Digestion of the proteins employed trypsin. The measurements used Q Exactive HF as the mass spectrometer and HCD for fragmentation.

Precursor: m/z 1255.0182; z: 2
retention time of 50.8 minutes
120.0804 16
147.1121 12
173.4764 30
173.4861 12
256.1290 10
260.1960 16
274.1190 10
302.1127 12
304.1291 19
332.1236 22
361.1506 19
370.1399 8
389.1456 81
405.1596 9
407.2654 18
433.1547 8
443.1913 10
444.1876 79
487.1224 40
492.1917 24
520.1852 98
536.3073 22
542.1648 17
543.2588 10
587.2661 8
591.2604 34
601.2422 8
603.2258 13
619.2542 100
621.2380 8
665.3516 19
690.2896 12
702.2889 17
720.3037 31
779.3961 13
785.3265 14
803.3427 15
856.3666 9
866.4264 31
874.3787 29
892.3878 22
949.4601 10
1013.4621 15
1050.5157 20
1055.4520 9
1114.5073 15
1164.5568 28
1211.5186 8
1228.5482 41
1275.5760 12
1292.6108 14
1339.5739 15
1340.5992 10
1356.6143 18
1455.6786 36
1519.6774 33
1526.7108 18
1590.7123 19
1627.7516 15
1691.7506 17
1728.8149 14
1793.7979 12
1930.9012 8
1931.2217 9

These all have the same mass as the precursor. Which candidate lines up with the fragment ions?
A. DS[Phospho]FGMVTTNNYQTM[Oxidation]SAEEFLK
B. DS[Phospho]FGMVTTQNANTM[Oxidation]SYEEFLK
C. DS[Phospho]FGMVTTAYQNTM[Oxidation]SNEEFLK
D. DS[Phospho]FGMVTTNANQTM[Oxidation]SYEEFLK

Answer: C (DS[Phospho]FGMVTTAYQNTM[Oxidation]SNEEFLK).

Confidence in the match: 0.99
Fragment annotation: 619.2542 b6-H3PO4, 520.1852 b5-H3PO4, 389.1456 b4-H3PO4, 1228.5482 y10, 487.1224 b4, 1455.6786 y12-CH4SO, 1519.6774 y12, 720.3037 b7-H3PO4, 866.4264 y7, 1164.5568 y10-CH4SO, 332.1236 b3-H3PO4, 892.3878 b9-H3PO4, 536.3073 y4, 1050.5157 y9-CH4SO, 1590.7123 y13, 665.3516 y5, 1356.6143 y11, 1526.7108 y13-CH4SO, 407.2654 y3, 1691.7506 y14, 260.1960 y2, 120.0804 imm(F), 1627.7516 y14-CH4SO, 1339.5739 y11-NH3, 1013.4621 y8, 1114.5073 y9, 1292.6108 y11-CH4SO, 1728.8149 y15-CH4SO, 779.3961 y6, 147.1121 y1, 949.4601 y8-CH4SO, 1055.4520 b10-H3PO4, 1211.5186 y10-NH3